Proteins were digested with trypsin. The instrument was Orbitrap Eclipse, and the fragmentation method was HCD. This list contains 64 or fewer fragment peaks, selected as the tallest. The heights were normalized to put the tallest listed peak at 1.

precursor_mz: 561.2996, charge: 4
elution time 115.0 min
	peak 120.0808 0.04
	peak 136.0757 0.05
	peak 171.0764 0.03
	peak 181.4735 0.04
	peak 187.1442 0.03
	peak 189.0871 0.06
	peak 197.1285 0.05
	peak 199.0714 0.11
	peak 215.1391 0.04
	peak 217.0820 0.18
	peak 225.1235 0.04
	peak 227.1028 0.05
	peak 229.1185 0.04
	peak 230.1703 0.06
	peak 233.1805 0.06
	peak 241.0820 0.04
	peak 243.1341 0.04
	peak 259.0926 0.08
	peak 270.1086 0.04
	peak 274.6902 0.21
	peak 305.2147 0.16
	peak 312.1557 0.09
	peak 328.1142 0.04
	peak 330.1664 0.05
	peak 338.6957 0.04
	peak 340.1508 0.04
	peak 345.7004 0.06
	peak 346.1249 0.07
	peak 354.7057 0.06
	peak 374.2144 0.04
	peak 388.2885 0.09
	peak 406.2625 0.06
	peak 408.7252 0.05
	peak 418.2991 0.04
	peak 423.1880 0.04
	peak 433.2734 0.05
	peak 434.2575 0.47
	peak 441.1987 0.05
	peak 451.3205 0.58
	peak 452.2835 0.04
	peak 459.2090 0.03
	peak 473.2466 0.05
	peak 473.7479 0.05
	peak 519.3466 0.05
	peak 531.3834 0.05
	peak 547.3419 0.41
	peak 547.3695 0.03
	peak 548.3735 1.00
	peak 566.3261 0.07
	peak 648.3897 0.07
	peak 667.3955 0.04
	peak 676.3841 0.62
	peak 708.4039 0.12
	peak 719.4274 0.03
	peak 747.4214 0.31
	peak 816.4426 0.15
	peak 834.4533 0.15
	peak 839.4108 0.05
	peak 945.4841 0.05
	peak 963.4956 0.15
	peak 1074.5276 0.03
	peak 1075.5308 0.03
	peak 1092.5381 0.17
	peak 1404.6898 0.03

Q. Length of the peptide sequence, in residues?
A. Number of residues: 14.

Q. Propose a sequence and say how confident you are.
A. (+304.21)-ELEASEELDTIC(+57.02)PK(+304.21) (high, 99%)

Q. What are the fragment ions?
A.
187.1442	int TI-CO
189.0871	int SE-CO
197.1285	int TI-H2O
199.0714	int SE-H2O
215.1391	int TI
217.0820	int SE
225.1235	int LE-H2O
229.1185	int LD
241.0820	int EE-H2O
243.1341	int LE
259.0926	int EE
274.6902	y2 2+
305.2147	cleaved tag
312.1557	int LDT-H2O
328.1142	int SEE-H2O
330.1664	int LDT
346.1249	int SEE
354.7057	y3 2+
406.2625	a1
434.2575	b1
451.3205	y1
459.2090	int SEEL
519.3466	a2
547.3419	b2
548.3735	y2
648.3897	a3
676.3841	b3
708.4039	y3
719.4274	a4
747.4214	b4
816.4426	b5-H2O
834.4533	b5
945.4841	b6-H2O
963.4956	b6
1074.5276	b7-H2O
1075.5308	b7-H2O isotope
1092.5381	b7

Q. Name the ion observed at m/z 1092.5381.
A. m/z 1092.5381 is labelled b7, which refers to the first 7 residues (ELEASEE), charge 1+.